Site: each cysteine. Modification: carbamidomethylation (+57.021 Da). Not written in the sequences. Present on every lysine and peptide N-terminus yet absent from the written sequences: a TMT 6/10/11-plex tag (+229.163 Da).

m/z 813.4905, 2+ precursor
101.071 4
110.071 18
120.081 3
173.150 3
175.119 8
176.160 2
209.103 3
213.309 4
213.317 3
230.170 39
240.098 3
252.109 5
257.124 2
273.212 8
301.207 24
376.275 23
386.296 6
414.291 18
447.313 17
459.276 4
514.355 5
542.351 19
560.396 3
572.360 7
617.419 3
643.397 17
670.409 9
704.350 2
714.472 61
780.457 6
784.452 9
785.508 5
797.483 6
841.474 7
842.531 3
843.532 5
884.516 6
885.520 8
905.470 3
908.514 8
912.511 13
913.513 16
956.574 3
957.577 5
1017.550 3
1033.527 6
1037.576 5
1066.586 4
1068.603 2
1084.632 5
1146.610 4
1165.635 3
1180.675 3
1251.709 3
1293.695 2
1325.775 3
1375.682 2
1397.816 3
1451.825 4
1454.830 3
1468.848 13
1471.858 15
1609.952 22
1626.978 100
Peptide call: ALQQNGAPGIAK, confident
Bond coverage: 11 of 11
From protein: Very long chain fatty acid elongase 1 (ELOVL1, Q9BW60)
Precursor neutral mass: 1624.966 Da
Order not fixed by the main ion series: none
Interpreted peaks: 101.071 is Imm-Q, 230.170 is intact tag, 273.212 is a1, 301.207 is b1, 376.275 is y1, 386.296 is a2, 414.291 is b2, 447.313 is y2, 514.355 is a3, 542.351 is b3, 560.396 is y3, 617.419 is y4, 670.409 is b4, 714.472 is y5, 784.452 is b5, 785.508 is y6, 841.474 is b6, 842.531 is y7, 884.516 is a7, 912.511 is b7, 956.574 is y8, 1066.586 is b9, 1084.632 is y9, 1325.775 is y11

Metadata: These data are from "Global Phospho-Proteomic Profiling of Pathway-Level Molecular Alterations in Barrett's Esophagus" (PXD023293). The sample analysed here came from Homo sapiens. Conditions of this sample: material: esophageal biopsy; multiplexed: Barrett's esophagus, paired adjacent normal and non-Barrett's control biopsies. enzyme=trypsin. The mass spectrometer was Q Exactive HF-X. The peak lists were processed by MaxQuant, which moves fragments of known charge to their 1+ m/z.